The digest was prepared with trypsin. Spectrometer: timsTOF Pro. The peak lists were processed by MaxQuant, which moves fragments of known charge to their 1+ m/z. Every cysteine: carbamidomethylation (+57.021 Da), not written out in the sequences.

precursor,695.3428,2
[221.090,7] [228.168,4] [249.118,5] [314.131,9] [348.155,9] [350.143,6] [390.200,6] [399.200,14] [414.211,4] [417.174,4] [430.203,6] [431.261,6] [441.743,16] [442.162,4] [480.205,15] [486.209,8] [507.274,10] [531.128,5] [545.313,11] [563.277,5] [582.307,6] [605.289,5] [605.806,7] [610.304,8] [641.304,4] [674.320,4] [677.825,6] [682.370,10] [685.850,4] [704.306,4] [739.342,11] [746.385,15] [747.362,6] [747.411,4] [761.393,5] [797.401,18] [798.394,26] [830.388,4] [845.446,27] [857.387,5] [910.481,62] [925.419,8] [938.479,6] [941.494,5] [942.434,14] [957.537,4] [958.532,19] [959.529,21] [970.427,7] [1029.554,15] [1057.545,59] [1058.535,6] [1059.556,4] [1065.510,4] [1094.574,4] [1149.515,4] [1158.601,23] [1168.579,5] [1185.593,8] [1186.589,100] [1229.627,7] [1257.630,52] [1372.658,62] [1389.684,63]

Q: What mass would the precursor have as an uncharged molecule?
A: It comes to 1388.671 Da, via (m/z − 1.00728) × 2.

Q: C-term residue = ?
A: Asparagine (N).

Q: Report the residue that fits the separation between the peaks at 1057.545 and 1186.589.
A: The residue mass of glutamate (E) is 129.043, which matches the gap of 129.044.

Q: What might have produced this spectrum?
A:
1. YGVKPHDIFEAN (99%)

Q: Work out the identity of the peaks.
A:
| m/z | ion |
|---|---|
| 221.090 | b2 |
| 348.155 | int. FEA |
| 390.200 | b7-H2O++ |
| 399.200 | b7++ |
| 480.205 | y4 |
| 545.313 | b5 |
| 605.289 | y11-NH3++ |
| 610.304 | int. PHDIF |
| 682.370 | b6 |
| 739.342 | int. PHDIFE |
| 797.401 | b7 |
| 910.481 | b8 |
| 925.419 | y8-NH3 |
| 942.434 | y8 |
| 1029.554 | a9 |
| 1057.545 | b9 |
| 1158.601 | a10 |
| 1168.579 | b10-H2O |
| 1186.589 | b10 |
| 1229.627 | a11 |
| 1257.630 | b11 |
| 1389.684 | precursor |

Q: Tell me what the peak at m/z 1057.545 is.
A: For m/z 1057.545, the assignment is b9: the first 9 residues (YGVKPHDIF), charge 1+.

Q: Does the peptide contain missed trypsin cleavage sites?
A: Count: 0.

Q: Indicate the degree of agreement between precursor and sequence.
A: That is an error of -1.0 ppm, since the calculated m/z is 695.3435.